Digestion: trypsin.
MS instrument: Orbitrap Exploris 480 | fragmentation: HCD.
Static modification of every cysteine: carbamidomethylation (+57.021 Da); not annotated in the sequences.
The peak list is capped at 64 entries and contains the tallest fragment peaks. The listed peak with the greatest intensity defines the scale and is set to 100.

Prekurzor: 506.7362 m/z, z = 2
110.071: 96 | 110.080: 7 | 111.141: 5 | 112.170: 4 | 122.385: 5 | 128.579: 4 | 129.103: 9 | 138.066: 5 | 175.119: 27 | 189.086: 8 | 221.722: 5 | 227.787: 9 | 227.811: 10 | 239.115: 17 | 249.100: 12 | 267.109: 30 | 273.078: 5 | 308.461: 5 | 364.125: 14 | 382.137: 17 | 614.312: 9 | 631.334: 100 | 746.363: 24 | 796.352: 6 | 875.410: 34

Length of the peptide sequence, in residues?
Residue count: 8.

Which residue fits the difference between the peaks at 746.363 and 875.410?
With a residue mass of 129.043, glutamate (E) matches the gap of 129.047.

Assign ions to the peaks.
- y1, 175.119
- y5, 631.334
- y6, 746.363
- y7, 875.410
- b2, 267.109
- b3, 382.137
- y5-NH3, 614.312
- b2-H2O, 249.100
- b3-H2O, 364.125
- a2, 239.115
- imm H, 110.071

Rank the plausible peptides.
- HEDPCAKR (98%)

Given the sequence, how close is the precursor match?
theoretical_mz=506.7351; error=+2.2 ppm.

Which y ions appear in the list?
y1, y5, y6 and y7.

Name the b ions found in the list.
b2 and b3.

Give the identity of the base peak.
m/z 631.334, ion y5, the last 5 residues (PCAKR), charge 1+.